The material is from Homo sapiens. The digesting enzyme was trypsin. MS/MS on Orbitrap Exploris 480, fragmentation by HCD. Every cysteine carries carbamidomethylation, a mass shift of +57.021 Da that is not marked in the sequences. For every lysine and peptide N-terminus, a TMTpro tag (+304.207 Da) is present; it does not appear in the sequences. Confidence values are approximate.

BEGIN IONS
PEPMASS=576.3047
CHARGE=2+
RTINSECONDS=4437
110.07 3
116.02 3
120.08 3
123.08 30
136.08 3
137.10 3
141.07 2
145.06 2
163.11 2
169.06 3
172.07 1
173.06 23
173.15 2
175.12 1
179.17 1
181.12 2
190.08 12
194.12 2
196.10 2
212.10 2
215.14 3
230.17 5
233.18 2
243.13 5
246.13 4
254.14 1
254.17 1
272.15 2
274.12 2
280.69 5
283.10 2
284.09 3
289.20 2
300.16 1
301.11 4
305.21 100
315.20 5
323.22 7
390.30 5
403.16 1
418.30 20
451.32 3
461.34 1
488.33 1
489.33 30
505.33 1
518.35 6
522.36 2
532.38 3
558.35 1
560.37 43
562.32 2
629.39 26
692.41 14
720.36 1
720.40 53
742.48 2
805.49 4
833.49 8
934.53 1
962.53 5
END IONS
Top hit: LAACLEGN (confident, 99%)
Formula: C42[13C]7H83N11[15N]2O16S
Theoretical neutral mass: 1150.5977 Da
Precursor error: -2.5 ppm
Share of listed intensity explained: 70%
Bond coverage: 6 of 7
Species: Homo sapiens
Precursor neutral mass: 1150.595 Da
Termini: one end was not made by the enzyme
Residues the ladder does not order: G7-N8
Fragment annotation: {"190.08": "y2", "418.30": "b1", "489.33": "b2", "560.37": "b3", "720.40": "b4", "833.49": "b5", "962.53": "b6", "172.07": "y2-H2O", "173.06": "y2-NH3", "301.11": "y3-H2O", "390.30": "a1", "461.34": "a2", "532.38": "a3", "692.41": "a4", "805.49": "a5", "934.53": "a6", "215.14": "LE-CO internal", "243.13": "LE internal", "246.13": "CL-CO internal", "274.12": "CL internal", "300.16": "LEG internal", "403.16": "CLE internal", "305.21": "whole tag"}